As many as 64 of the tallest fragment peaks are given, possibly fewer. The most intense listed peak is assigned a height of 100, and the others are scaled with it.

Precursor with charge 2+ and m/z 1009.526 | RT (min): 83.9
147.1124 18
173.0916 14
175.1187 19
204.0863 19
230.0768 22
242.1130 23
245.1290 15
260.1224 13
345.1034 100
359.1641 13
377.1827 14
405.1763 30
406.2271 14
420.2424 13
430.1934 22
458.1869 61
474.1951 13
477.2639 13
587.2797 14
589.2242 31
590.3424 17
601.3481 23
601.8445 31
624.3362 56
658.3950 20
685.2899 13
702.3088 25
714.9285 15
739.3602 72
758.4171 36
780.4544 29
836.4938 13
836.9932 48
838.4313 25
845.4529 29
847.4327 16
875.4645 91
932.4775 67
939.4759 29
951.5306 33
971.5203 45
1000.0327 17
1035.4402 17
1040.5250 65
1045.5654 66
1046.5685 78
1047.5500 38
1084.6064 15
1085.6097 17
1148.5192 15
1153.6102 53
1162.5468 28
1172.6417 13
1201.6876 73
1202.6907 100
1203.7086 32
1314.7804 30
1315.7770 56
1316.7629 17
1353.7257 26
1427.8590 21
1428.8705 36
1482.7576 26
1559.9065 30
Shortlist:
- TASYIESLITTVN[+0.9840]GFSSVK, probability 99%
Modifications: deamidation on N13
Monoisotopic mass: 2017.0256 Da
Bond coverage: 12 of 18
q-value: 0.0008
Taxon: Dreissena polymorpha
Ions assigned:
147.1124 18 y1
173.0916 14 b2
175.1187 19 unassigned
204.0863 19 unassigned
230.0768 22 unassigned
242.1130 23 b3-H2O
245.1290 15 unassigned
260.1224 13 b3
345.1034 100 unassigned
359.1641 13 unassigned
377.1827 14 unassigned
405.1763 30 b4-H2O
406.2271 14 unassigned
420.2424 13 y4
430.1934 22 unassigned
458.1869 61 unassigned
474.1951 13 unassigned
477.2639 13 unassigned
587.2797 14 unassigned
589.2242 31 unassigned
590.3424 17 unassigned
601.3481 23 unassigned
601.8445 31 unassigned
624.3362 56 y6
658.3950 20 unassigned
685.2899 13 unassigned
702.3088 25 unassigned
714.9285 15 unassigned
739.3602 72 y7
758.4171 36 unassigned
780.4544 29 unassigned
836.4938 13 unassigned
836.9932 48 unassigned
838.4313 25 y8
845.4529 29 unassigned
847.4327 16 unassigned
875.4645 91 unassigned
932.4775 67 unassigned
939.4759 29 y9
951.5306 33 unassigned
971.5203 45 unassigned
1000.0327 17 unassigned
1035.4402 17 unassigned
1040.5250 65 y10
1045.5654 66 unassigned
1046.5685 78 unassigned
1047.5500 38 unassigned
1084.6064 15 unassigned
1085.6097 17 unassigned
1148.5192 15 unassigned
1153.6102 53 y11
1162.5468 28 unassigned
1172.6417 13 unassigned
1201.6876 73 unassigned
1202.6907 100 unassigned
1203.7086 32 unassigned
1314.7804 30 unassigned
1315.7770 56 unassigned
1316.7629 17 unassigned
1353.7257 26 y13
1427.8590 21 unassigned
1428.8705 36 unassigned
1482.7576 26 y14
1559.9065 30 unassigned

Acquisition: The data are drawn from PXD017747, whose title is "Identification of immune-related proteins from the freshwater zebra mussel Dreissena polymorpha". Organism(s): Dreissena polymorpha. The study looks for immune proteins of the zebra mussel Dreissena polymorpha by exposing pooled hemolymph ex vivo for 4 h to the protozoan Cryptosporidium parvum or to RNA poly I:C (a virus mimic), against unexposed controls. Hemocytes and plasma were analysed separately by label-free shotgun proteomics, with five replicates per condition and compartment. Digestion was done with trypsin. The mass spectrometer used for acquisition was Q Exactive HF.